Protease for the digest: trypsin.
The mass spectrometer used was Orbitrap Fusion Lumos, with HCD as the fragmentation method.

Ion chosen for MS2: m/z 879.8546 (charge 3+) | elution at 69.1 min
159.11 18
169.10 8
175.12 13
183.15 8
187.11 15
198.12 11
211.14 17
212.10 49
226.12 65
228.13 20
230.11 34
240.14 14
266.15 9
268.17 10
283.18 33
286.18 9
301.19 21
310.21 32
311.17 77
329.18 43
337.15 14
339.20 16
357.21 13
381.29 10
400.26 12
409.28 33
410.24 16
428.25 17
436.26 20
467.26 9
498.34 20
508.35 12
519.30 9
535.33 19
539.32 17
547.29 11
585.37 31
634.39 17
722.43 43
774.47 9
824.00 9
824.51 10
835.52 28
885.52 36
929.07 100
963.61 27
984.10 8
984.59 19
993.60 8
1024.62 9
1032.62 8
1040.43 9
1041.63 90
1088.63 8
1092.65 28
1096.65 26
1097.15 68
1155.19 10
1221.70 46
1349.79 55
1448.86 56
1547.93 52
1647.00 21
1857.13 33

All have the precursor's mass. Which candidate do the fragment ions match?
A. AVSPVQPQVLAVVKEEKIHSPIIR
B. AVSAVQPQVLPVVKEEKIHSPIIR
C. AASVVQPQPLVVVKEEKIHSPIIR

The peptide is AASVVQPQPLVVVKEEKIHSPIIR (C).

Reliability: very high
Annotated peaks:
159.11	int. SV-CO
169.10	int. SV-H2O
175.12	y1+
183.15	int. PL-CO
187.11	int. SV
198.12	int. QP-CO
211.14	int. PL
212.10	b3-H2O+
226.12	int. QP
228.13	int. VQ
230.11	b3+
268.17	int. SVV-H2O
286.18	int. SVV
301.19	a4+
310.21	int. PLV
311.17	b4-H2O+
329.18	b4+
339.20	int. QPL
357.21	int. VKE
400.26	a5+
409.28	int. PLVV
410.24	b5-H2O+
428.25	b5+
436.26	int. PQPL
498.34	y4+
508.35	int. PLVVV
535.33	int. PQPLV
585.37	y5+
634.39	int. PQPLVV
722.43	y6+
774.47	y13++
824.00	y14++
824.51	y14++ M+1
835.52	y7+
929.07	y16++
963.61	y8+
984.10	y17-H2O++
984.59	y17-NH3++
1032.62	y18-H2O++
1041.63	y18++
1092.65	y9+
1096.65	y19-H2O++
1097.15	y19-NH3++
1155.19	y20++
1221.70	y10+
1349.79	y11+
1448.86	y12+
1547.93	y13+
1647.00	y14+
1857.13	y16+